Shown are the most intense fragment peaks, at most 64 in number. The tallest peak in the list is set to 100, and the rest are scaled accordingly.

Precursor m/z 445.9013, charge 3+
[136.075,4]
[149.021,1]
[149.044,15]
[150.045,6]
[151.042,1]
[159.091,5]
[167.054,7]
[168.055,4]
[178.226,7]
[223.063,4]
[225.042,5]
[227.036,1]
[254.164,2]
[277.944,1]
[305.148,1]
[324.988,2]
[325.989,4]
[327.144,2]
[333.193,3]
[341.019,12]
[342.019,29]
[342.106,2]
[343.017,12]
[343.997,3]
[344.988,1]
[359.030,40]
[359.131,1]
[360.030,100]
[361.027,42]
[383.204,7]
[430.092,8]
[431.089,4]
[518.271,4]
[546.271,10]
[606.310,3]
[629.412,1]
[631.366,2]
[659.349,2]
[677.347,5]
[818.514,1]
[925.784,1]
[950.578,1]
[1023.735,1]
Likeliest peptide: RPEYIASWWK 0.90
Mods: none | Formula: C65H90N16O15 | Mass error: +3.7 ppm | Explained intensity: 11% | Bonds covered: 6 of 9 | Measured neutral mass: 1334.682 Da | Order not fixed by the main ion series: R1-P2, S7-W8, W9-K10
Ion assignments: y_2 = 333.193; y_4 = 606.310; y_5 = 677.347; b_2 = 254.164; b_3 = 383.204; b_4 = 546.271; b_5 = 659.349; imm(Y) = 136.075; imm(W) = 159.091

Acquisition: Species of origin: Pyropia haitanensis. The sample: material: thalli; treatment: hydrated (control). Protein cleavage by trypsin. Peptides were fragmented with HCD and the spectra were recorded on Orbitrap Fusion Lumos.